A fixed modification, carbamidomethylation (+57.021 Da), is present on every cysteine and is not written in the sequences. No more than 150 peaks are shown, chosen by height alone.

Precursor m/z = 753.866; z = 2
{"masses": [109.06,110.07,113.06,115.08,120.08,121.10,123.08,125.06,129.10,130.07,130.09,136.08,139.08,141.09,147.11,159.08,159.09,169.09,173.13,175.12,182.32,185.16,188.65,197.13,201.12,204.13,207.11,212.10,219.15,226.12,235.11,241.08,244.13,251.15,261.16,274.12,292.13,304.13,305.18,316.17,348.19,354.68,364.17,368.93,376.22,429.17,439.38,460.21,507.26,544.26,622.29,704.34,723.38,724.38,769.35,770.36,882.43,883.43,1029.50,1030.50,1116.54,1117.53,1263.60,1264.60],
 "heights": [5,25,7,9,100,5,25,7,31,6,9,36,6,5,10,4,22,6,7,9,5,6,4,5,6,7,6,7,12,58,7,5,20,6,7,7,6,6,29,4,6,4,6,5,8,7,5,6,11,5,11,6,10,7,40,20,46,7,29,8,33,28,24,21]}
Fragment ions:
120.08	F immonium
129.10	y1-H2O
130.09	y1-NH3
147.11	y1
159.08	internal TG
204.13	y2
207.11	internal FS-CO
226.12	b3-H2O
235.11	internal FS
244.13	b3
261.16	internal FL
304.13	internal MAT
305.18	y3
348.19	internal SFL
376.22	y4
460.21	b5-H2O
507.26	y5
622.29	y6
769.35	y7
770.36	y7 isotope
882.43	y8
883.43	y8 isotope
1029.50	y9
1030.50	y9 isotope
1116.54	y10
1263.60	y11
1264.60	y11 isotope
ID: GSVFSFLFDMATGK
How sure: very strong, 99%
Mods: none | Formula: C70H103N15O20S | Monoisotopic mass: 1505.7225 Da | Share of listed intensity explained: 63% | Backbone bonds with an ion: 11 of 13 | Species: Mus musculus | Measured neutral mass: 1505.717 Da | Residues the ladder does not order: G1-V3

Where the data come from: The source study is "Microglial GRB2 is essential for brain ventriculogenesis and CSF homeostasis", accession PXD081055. The sample material stems from Mus musculus. Conditions of this sample: material: whole brain; genotype: microglia-specific Grb2 knockout (Cx3cr1-Cre Grb2 fl/fl); health: hydrocephalus. Proteins were cut into peptides with trypsin. Instrument: Q Exactive Plus; fragmentation: HCD.